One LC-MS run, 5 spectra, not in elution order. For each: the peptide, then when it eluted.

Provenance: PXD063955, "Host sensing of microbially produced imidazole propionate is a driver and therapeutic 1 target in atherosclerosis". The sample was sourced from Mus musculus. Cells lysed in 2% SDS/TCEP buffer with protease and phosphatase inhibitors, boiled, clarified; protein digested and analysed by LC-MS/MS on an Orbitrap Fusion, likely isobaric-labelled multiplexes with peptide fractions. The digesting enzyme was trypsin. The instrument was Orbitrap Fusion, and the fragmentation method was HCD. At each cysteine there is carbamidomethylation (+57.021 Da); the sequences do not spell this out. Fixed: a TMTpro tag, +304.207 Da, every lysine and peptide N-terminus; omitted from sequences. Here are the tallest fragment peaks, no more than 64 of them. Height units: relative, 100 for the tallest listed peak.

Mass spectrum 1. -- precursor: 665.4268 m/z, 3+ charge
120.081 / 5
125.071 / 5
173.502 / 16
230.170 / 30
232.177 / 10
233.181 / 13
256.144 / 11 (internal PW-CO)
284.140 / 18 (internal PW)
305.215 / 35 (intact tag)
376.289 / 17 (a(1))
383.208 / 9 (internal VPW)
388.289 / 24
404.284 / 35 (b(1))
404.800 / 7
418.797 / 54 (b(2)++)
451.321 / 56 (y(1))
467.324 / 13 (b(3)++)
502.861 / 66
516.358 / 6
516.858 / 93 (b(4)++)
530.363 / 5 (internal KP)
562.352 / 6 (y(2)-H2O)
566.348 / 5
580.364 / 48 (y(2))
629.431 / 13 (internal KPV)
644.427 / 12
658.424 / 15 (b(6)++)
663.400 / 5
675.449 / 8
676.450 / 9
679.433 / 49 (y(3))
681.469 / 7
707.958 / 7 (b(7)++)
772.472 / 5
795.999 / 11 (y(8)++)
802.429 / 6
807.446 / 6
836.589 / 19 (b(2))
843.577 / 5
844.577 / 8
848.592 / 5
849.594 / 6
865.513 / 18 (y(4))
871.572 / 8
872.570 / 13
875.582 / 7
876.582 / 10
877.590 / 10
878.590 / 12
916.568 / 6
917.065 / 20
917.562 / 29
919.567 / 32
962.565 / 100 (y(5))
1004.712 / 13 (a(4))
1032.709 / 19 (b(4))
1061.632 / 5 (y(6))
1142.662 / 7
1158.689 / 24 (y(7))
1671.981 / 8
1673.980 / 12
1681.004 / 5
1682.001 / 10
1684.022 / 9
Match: VKPVPWVEK - very high
tR = 134.6 min

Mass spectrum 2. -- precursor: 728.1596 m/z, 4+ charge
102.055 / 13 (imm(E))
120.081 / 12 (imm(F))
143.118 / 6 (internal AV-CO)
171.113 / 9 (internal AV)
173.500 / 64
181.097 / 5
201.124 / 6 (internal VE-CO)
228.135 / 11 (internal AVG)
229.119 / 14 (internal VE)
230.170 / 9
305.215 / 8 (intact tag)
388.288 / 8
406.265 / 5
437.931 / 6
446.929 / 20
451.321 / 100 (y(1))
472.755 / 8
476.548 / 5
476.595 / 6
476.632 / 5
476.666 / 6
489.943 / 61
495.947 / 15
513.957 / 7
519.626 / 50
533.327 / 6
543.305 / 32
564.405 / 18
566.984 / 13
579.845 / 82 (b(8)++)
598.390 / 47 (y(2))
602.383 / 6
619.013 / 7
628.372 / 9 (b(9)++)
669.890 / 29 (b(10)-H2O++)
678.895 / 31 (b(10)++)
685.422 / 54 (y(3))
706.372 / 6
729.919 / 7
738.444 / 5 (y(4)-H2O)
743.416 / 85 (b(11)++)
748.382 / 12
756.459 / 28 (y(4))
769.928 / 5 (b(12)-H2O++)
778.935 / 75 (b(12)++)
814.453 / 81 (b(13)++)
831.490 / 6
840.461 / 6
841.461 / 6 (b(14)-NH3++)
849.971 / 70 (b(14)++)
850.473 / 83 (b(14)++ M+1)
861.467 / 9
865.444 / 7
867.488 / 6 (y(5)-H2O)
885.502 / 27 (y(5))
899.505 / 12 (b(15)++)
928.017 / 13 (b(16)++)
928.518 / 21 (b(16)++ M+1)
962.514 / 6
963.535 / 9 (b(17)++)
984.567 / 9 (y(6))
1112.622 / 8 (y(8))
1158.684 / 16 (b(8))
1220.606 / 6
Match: RLAPITSDPTEAAAVGAVEASFK - very high
tR = 231.1 min

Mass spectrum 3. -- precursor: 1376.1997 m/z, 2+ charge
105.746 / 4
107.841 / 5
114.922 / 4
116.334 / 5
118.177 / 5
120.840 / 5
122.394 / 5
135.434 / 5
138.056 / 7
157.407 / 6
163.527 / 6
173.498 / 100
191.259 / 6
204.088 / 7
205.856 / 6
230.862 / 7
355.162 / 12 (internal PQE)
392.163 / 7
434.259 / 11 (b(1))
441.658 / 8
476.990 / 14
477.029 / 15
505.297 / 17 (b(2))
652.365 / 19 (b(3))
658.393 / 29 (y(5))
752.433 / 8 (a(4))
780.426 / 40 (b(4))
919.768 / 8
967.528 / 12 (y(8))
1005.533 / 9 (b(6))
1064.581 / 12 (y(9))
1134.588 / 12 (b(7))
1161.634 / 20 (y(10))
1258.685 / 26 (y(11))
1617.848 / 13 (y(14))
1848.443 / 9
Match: EAFQPQEPDFPPPPPDLEQLR - very high
tR = 253.8 min

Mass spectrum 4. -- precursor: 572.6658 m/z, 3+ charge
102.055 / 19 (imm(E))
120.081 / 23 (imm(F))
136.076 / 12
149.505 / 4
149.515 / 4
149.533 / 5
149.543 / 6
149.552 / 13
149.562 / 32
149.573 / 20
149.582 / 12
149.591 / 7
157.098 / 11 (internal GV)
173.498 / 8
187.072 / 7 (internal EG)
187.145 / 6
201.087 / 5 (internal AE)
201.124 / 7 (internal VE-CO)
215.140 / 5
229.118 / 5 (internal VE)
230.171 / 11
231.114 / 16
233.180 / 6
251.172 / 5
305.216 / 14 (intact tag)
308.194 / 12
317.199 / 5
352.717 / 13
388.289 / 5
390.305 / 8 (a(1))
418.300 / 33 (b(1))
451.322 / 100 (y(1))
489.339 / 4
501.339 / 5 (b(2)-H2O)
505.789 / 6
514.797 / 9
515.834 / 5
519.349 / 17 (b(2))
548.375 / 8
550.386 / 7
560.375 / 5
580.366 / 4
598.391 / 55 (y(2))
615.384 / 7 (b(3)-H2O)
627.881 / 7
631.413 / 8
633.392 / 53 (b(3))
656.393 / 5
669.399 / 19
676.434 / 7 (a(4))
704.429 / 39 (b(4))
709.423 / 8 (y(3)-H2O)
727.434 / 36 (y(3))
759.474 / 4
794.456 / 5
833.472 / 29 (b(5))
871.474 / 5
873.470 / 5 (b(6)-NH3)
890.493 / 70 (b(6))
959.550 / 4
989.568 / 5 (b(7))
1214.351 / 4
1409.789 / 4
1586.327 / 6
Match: LTNAEGVEFK - very high
tR = 133.6 min

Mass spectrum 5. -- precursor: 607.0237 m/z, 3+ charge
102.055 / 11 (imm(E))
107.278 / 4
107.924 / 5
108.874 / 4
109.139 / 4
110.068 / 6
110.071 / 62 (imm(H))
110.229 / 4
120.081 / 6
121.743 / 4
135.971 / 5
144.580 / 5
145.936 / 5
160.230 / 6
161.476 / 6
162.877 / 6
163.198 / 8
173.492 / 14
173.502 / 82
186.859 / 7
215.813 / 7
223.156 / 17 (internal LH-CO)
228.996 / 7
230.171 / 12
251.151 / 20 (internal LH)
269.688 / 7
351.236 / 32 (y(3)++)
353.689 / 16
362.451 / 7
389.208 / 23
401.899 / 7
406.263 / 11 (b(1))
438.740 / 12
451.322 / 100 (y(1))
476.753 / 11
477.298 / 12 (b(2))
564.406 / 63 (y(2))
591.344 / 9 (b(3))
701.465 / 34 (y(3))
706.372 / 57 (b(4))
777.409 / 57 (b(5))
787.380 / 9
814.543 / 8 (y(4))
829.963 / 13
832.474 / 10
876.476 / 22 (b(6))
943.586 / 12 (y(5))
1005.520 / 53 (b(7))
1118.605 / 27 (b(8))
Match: TANDAVELHIK - very high
tR = 91.3 min